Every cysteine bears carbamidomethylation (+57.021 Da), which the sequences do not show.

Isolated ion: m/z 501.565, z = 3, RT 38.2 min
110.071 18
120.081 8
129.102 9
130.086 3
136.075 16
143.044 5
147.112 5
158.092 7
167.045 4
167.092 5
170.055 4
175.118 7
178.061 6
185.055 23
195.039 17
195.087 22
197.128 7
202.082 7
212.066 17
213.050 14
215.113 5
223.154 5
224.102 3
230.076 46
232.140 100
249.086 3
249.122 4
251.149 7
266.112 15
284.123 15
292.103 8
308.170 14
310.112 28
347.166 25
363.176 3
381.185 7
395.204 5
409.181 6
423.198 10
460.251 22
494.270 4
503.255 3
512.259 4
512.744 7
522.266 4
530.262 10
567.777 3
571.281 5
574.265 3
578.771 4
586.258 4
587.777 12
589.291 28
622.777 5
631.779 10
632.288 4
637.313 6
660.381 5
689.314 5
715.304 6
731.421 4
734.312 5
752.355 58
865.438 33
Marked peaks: 175.118 (y1); 232.140 (y2); 347.166 (y3); 460.251 (y4); 589.291 (y5); 752.355 (y6); 865.438 (y7); 530.262 (y9 2+); 587.777 (y10 2+); 637.313 (y11 2+); 230.076 (b2); 158.092 (y1-NH3); 215.113 (y2-NH3); 571.281 (y5-H2O); 212.066 (b2-H2O); 213.050 (b2-NH3); 734.312 (b7-NH3); 202.082 (a2); 167.092 (internal GH-CO); 195.087 (internal GH); 223.154 (internal HL-CO); 251.149 (internal HL); 308.170 (internal GHL); 310.112 (internal DGH); 409.181 (internal VDGH); 423.198 (internal DGHL); 110.071 (Imm-H); 136.075 (Imm-Y)
Matches:
* N(deam)NVDGHLYELDGR (prob. 0.50)
* NN(deam)VDGHLYELDGR (prob. 0.50)
From protein: Ubiquitin carboxyl-terminal hydrolase isozyme L1 (UCHL1, P09936)
Taxon: Homo sapiens

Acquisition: The origin of the sample is Homo sapiens. Method used for fragmentation: HCD.